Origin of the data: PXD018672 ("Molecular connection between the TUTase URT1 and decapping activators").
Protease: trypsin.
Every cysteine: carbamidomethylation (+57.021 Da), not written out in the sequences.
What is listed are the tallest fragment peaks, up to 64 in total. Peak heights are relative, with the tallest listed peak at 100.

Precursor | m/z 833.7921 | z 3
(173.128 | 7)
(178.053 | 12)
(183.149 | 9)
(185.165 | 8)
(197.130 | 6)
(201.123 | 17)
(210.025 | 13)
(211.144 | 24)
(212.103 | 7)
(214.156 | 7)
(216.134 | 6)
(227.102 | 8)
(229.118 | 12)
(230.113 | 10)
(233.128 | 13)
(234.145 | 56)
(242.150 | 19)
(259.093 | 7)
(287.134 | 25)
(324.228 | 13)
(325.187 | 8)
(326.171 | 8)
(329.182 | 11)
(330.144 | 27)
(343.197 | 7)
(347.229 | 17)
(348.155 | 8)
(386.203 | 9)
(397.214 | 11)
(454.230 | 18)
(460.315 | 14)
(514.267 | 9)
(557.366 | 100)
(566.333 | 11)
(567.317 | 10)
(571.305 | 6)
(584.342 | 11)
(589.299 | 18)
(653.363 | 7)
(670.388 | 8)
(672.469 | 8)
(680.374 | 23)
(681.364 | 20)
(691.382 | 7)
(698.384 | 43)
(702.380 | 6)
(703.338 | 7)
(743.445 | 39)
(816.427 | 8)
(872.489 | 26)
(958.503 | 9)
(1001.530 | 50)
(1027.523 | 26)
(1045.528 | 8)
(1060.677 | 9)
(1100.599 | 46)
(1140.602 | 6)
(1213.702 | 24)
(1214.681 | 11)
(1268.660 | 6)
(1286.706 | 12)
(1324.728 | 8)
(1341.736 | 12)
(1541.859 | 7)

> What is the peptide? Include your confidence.
QTLAGLNPYSIQLVEEWPLISK
How sure: high, 99%

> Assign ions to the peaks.
- SI-CO internal, 173.128
- PL-CO internal, 183.149
- SI internal, 201.123
- PL internal, 211.144
- b2-H2O, 212.103
- IQ-CO internal, 214.156
- y2-H2O, 216.134
- VE internal, 229.118
- b2, 230.113
- y2, 234.145
- IQ internal, 242.150
- EE internal, 259.093
- PLI internal, 324.228
- b3-H2O, 325.187
- b3-NH3, 326.171
- SIQ internal, 329.182
- PYS-H2O internal, 330.144
- b3, 343.197
- y3, 347.229
- PYS internal, 348.155
- b5-NH3, 454.230
- y4, 460.315
- y5, 557.366
- b6-H2O, 566.333
- b6-NH3, 567.317
- b6, 584.342
- PYSIQ internal, 589.299
- a7, 670.388
- b7-H2O, 680.374
- b7, 698.384
- PYSIQL internal, 702.380
- y6, 743.445
- y7, 872.489
- b9, 958.503
- y8, 1001.530
- b10-H2O, 1027.523
- b10, 1045.528
- y9, 1100.599
- b11-H2O, 1140.602
- b12-H2O, 1268.660
- y11, 1341.736
- y13, 1541.859

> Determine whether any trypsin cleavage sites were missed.
Missed sites: 0.